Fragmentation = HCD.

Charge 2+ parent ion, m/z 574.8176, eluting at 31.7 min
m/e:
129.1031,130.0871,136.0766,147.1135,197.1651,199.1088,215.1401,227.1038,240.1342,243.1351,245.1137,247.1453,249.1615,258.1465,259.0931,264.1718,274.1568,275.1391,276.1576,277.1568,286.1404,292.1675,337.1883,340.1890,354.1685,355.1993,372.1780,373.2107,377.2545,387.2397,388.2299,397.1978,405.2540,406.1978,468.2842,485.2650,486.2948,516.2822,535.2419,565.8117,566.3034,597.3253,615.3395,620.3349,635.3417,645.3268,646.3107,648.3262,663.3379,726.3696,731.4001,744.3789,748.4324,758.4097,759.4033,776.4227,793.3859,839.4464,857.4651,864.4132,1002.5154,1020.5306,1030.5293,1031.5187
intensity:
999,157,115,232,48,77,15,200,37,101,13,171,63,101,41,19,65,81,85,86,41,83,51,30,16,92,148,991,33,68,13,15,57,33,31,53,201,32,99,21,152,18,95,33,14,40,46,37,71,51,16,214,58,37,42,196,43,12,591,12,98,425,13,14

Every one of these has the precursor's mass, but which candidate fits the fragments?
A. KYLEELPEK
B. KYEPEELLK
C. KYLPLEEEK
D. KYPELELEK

A, KYLEELPEK.

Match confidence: 99%
Marked peaks: y1-H2O+ 129.1031, y1-NH3+ 130.0871, imm(Y) 136.0766, y1+ 147.1135, int(PE-CO) 199.1088, int(LE-CO) 215.1401, int(PE) 227.1038, int(LE) 243.1351, int(YL-CO) 249.1615, y2-H2O+ 258.1465, int(EE) 259.0931, a2+ 264.1718, b2-H2O+ 274.1568, b2-NH3+ 275.1391, y2+ 276.1576, int(YL) 277.1568, b2+ 292.1675, int(ELP) 340.1890, int(LEE-H2O) 354.1685, y3-H2O+ 355.1993, int(LEE) 372.1780, y3+ 373.2107, a3+ 377.2545, b3-H2O+ 387.2397, b3-NH3+ 388.2299, b3+ 405.2540, int(YLE) 406.1978, y4-H2O+ 468.2842, int(LEEL) 485.2650, y4+ 486.2948, b4-H2O+ 516.2822, int(YLEE) 535.2419, precursor-H2O++ 565.8117, precursor-NH3++ 566.3034, y5-H2O+ 597.3253, y5+ 615.3395, a5+ 635.3417, b5-H2O+ 645.3268, b5-NH3+ 646.3107, b5+ 663.3379, y6-H2O+ 726.3696, y6+ 744.3789, a6+ 748.4324, b6-H2O+ 758.4097, b6-NH3+ 759.4033, b6+ 776.4227, y7+ 857.4651, b8+ 1002.5154, y8+ 1020.5306